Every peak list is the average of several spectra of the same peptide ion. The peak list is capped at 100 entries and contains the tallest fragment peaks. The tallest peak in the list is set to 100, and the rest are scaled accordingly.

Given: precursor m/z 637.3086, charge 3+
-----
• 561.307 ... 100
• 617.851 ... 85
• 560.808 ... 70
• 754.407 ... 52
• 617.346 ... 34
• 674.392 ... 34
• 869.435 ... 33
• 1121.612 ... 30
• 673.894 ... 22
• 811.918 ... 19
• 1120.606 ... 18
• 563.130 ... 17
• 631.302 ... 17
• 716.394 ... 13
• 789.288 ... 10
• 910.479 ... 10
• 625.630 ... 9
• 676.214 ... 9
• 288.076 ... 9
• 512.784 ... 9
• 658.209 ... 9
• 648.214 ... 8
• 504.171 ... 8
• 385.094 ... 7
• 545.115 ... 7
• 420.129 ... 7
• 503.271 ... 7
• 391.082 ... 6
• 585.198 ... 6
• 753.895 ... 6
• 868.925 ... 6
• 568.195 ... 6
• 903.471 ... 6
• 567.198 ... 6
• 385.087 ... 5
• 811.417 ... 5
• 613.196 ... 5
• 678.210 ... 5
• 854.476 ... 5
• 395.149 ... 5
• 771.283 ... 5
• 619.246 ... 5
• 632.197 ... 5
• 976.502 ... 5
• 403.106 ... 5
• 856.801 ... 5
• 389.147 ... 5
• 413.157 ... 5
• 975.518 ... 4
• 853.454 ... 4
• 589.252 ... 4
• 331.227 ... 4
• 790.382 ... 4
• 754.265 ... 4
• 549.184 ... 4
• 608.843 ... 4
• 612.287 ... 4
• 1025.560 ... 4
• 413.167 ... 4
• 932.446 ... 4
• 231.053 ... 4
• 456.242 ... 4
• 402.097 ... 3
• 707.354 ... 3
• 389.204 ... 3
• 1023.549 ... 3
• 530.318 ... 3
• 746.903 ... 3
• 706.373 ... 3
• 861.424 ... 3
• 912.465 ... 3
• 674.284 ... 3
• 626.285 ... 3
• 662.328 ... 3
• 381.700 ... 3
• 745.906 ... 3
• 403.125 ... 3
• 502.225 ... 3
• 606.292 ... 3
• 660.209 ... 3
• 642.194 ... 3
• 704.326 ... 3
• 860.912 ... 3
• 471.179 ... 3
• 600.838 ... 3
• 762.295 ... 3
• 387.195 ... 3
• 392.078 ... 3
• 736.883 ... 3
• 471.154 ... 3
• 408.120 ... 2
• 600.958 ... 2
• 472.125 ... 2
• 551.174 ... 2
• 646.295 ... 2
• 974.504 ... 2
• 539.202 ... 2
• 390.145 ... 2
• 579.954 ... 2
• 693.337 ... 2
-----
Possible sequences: {"GDDDC[Carbamidomethyl]LLPLGHWAQ[Deamidated]IAK": "99%"}
Elemental formula: C84H128N22O27S; Calculated monoisotopic mass: 1908.9040 Da; Share of listed intensity explained: 54%; Bonds covered: 10 of 16
Identified fragments: b3 288.076, y3 331.227, b4-H2O 385.094, internal DC[Carbamidomethyl]L 389.147, internal DC[Carbamidomethyl]L isotope 390.145, b4 403.106, y8++ 456.242, internal DC[Carbamidomethyl]LL 502.225, internal DDC[Carbamidomethyl]L 504.171, y9++ 512.784, b5-H2O 545.115, y10++ 561.307, b5 563.130, y15+++ 579.954, y11++ 617.851, p-H2O+++ 631.302, b6-H2O 658.209, y12++ 674.392, b6 676.214, y13-NH3++ 745.906, y13++ 754.407, b7-H2O 771.283, b7 789.288, y14++ 811.918, y7 854.476, y15-NH3++ 860.912, y15-NH3++ isotope 861.424, y15++ 869.435, y10 1121.612

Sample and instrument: Sample: Zea mays. Note that fragmentation was by CID.